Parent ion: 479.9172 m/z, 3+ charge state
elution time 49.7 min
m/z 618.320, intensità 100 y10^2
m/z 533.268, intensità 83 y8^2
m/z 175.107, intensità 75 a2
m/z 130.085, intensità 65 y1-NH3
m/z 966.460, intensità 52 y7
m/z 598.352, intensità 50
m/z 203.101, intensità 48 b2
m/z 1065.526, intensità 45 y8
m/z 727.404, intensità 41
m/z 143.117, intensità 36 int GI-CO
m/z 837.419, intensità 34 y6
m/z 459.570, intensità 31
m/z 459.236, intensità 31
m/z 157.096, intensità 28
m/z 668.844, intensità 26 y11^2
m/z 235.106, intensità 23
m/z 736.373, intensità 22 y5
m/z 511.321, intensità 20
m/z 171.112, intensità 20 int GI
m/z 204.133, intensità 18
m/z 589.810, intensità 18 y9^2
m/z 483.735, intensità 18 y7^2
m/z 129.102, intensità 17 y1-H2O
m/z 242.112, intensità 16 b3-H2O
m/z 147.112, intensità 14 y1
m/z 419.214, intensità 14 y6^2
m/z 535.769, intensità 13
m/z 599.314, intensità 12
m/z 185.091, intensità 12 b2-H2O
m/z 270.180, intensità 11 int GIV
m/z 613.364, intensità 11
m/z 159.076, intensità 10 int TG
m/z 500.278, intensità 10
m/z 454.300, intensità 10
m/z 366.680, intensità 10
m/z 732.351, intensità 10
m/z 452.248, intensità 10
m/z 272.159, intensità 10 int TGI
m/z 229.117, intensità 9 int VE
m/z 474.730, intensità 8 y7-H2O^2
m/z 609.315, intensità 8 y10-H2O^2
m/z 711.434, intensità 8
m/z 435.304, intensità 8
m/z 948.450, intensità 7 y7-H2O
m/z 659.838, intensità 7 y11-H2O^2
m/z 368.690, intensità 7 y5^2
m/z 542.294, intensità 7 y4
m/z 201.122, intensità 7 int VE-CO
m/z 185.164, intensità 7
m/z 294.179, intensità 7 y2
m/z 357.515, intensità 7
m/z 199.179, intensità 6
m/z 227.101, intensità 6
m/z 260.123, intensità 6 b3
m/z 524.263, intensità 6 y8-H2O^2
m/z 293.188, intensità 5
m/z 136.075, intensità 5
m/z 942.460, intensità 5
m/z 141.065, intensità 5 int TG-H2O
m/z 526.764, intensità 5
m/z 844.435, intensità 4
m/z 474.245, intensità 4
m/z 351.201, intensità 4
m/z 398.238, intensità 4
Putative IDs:
1) TTGIVETH[Carbamidomethyl]FTFK - 50%
2) other - 50%
Measured neutral mass: 1436.730 Da

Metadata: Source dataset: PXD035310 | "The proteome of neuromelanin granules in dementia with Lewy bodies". The biological source of the sample is Homo sapiens. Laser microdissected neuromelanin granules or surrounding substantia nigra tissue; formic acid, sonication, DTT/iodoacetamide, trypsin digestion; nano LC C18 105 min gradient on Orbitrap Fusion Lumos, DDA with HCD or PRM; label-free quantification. The sample was digested using trypsin. Instrument and fragmentation method: Orbitrap Fusion Lumos, HCD.